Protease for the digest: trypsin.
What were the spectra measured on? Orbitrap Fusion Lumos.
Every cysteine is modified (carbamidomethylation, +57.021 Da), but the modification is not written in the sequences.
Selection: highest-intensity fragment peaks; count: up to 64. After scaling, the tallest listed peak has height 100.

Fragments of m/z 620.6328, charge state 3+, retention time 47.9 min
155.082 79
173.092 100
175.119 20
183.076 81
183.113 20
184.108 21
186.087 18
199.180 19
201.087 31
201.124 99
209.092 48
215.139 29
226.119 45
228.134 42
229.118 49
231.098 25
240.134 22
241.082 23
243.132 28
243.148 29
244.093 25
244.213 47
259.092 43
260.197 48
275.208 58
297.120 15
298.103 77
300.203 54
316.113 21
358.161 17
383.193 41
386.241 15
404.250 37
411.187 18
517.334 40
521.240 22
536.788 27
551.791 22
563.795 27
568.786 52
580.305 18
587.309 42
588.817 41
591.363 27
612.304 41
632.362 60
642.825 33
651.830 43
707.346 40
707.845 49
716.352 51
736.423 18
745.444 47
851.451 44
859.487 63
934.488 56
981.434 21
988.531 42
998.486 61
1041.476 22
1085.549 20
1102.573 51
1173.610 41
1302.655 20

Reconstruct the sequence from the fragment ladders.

Precursor: m/z 620.6328; charge: 3+; neutral mass: 1858.877 Da.

y series, C-terminal residue first, counted from water plus a proton (19.018):
y2 275.208: +256.190 = a mass that would fit K + K
y3 404.250: +129.042 = E
y4 517.334: +113.084 = L/I
y5 632.362: +115.028 = D
y6 745.444: +113.082 = L/I
y7 859.487: +114.043 = N
y8 988.531: +129.044 = E
y9 1102.573: +114.042 = N
y10 1173.610: +71.037 = A
y11 1302.655: +129.045 = E
MH+ minus the last y ion: 557.23 = residues not identified by this step

b-ion series, N-terminus onward, starting at 1.007 (a proton):
b2 201.087: +200.080 = a gap, perhaps A + E
b3 316.113: +115.026 = D

Given the precursor mass, the b ion at 316.113 and the y ion at 1302.655 break bonds that are 242.12 apart: a gap, perhaps E + L/I, or K + N

Partial sequence: [gap 200.080]D[gap 242.12]EANENLDLE[gap 256.190]. Any L could be I.

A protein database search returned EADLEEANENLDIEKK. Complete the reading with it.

The gap of 200.080 is EA, calculated 200.080.
The gap of 242.12 is LE, calculated 242.127.
The gap of 256.190 is KK, calculated 256.190.
Total: 1858.880 Da calculated, 1858.877 Da from the precursor.

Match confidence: high, 99%
Fragment annotation:
173.092 → a2+
183.076 → b2-H2O+
186.087 → int. AN
201.087 → b2+
201.124 → int. DL-CO
215.139 → int. LE-CO
228.134 → int. NL
229.118 → int. DL
231.098 → int. EE-CO
241.082 → int. EE-H2O
243.132 → int. LE
244.093 → int. NE
259.092 → int. EE
275.208 → y2+
298.103 → b3-H2O+
316.113 → b3+
358.161 → int. DLE
386.241 → y3-H2O+
404.250 → y3+
411.187 → b4-H2O+
517.334 → y4+
551.791 → y9++
587.309 → y10++
632.362 → y5+
642.825 → y11-H2O++
651.830 → y11++
707.346 → y12-H2O++
707.845 → y12-NH3++
716.352 → y12++
745.444 → y6+
859.487 → y7+
988.531 → y8+
1085.549 → y9-NH3+
1102.573 → y9+
1173.610 → y10+
1302.655 → y11+
Probably co-isolated: NKM[+15.9949]DEFSIIK, charge 2, m/z 620.82; its peaks: y2+ 260.197, y6+ 736.423, y7+ 851.451, b8+ 981.434, y8+ 998.486